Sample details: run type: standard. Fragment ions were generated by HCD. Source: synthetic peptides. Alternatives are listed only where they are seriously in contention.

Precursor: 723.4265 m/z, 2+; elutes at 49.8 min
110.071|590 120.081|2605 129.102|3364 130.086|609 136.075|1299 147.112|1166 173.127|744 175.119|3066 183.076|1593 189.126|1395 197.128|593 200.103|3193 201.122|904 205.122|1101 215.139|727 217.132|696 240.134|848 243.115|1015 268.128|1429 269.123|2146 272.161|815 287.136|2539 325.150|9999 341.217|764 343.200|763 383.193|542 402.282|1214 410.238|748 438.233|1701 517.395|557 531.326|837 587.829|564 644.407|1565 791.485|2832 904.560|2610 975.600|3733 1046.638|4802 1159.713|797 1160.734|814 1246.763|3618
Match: AQSLAALFLEKVR
Match probability: 99%
Alternative assignments: none found
Modifications: none
Elemental formula: C66H112N18O18
Error: -1.2 ppm
Bonds covered: 10 of 12
Precursor neutral mass: 1444.838 Da
Residues whose order the peaks leave open: A1-Q2, K11-V12
Labelled peaks:
m/z 120.08: imm F
m/z 173.13: int SL-CO
m/z 175.12: y1
m/z 183.08: b2-NH3
m/z 200.10: b2
m/z 201.12: int SL
m/z 269.12: b3-H2O
m/z 272.16: int SLA
m/z 287.14: b3
m/z 343.20: int SLAA
m/z 383.19: b4-NH3
m/z 402.28: y3
m/z 531.33: y4
m/z 644.41: y5
m/z 791.49: y6
m/z 904.56: y7
m/z 975.60: y8
m/z 1046.64: y9
m/z 1159.71: y10
m/z 1246.76: y11